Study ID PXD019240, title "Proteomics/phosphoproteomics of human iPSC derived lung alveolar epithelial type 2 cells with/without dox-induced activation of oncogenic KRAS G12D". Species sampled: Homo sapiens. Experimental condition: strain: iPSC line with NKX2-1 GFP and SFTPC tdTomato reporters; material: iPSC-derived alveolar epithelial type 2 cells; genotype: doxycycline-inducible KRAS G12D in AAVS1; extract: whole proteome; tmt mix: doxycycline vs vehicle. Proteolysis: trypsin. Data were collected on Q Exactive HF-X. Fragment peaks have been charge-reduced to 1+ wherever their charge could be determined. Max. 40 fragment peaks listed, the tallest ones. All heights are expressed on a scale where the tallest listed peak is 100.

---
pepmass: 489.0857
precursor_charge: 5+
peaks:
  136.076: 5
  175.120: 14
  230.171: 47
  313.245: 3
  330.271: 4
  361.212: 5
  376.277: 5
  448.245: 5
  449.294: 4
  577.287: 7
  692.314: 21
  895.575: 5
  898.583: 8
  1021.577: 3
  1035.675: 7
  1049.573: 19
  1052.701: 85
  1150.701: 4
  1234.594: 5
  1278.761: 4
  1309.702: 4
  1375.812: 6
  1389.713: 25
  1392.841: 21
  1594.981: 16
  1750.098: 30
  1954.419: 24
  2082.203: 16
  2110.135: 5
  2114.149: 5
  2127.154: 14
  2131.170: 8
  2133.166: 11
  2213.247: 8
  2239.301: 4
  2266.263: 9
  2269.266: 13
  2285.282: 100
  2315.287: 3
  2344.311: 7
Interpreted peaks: y1+ +R 175.120; y4+ +YK[TMT6plex]K[TMT6plex] 1052.701; y7+ +PQD 1392.841; y8+ +K[TMT6plex] 1750.098; b1+ +[TMT6plex]-M 361.212; b2+ +S 448.245; b3+ +E 577.287; b4+ +D 692.314; b5+ +K[TMT6plex] 1049.573; b8+ +PQD 1389.713; y4-NH3+ 1035.675; y5-NH3+ 1150.701; y6-NH3+ 1278.761; y7-NH3+ 1375.812; a5+ 1021.577; immonium Y 136.076; intact tag 230.171
Sequence: [TMT6plex]-MSEDK[TMT6plex]PQDYK[TMT6plex]K[TMT6plex]R (99%)
Modifications: a TMT 6/10/11-plex tag on the N-terminus, a TMT 6/10/11-plex tag on K5, a TMT 6/10/11-plex tag on K10 and a TMT 6/10/11-plex tag on K11
Molecular formula: C96[13C]16H185N23[15N]4O30S
Error: +0.1 ppm
Matched intensity: 52%
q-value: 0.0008
Protein match: Catenin beta-1 (CTNNB1, P35222)
Position in protein: 662-673
Taxon: Homo sapiens
Neutral mass: 2440.392 Da